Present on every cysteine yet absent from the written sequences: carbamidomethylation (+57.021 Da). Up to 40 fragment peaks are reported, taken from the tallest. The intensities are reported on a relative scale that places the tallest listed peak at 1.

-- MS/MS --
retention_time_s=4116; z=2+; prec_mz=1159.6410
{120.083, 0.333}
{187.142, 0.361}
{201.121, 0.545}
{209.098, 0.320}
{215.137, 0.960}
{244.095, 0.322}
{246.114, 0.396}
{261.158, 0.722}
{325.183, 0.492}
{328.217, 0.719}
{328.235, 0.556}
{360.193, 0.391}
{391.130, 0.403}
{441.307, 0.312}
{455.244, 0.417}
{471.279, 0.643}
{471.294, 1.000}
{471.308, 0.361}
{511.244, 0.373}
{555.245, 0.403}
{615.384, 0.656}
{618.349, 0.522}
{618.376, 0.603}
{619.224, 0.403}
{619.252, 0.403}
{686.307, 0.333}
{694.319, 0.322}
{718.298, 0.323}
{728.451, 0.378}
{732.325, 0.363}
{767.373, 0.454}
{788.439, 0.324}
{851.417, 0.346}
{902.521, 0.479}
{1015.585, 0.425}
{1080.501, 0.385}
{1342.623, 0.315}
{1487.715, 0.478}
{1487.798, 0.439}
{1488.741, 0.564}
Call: TLLLYQTNDQIINGLFPLNK
Probability: 90%
Chemical formula: C107H172N26O31
Calculated mass: 2317.2682 Da
Organism: Mus musculus
Precursor neutral mass: 2317.267 Da
Stretches of unproven order: T1-L2, Y5-I11, N13-L15, P17-L18, N19-K20
Matched peaks: 471.294 y4+, 215.137 b2+, 261.158 y2+, 328.217 b3+, 618.349 y5+, 325.183 internal-PLN, 902.521 y8+, 1015.585 y9+, 187.142 a2+, 120.083 imm. F, 441.307 b4+

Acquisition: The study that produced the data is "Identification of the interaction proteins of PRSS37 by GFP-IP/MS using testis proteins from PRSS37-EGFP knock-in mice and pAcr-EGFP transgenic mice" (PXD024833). Sample source (organism): Mus musculus. The sample: material: testis; genotype: PRSS37-EGFP knock-in heterozygous; extract: anti-GFP immunoprecipitation. The peptides result from digestion with trypsin. Spectra from TripleTOF 5600.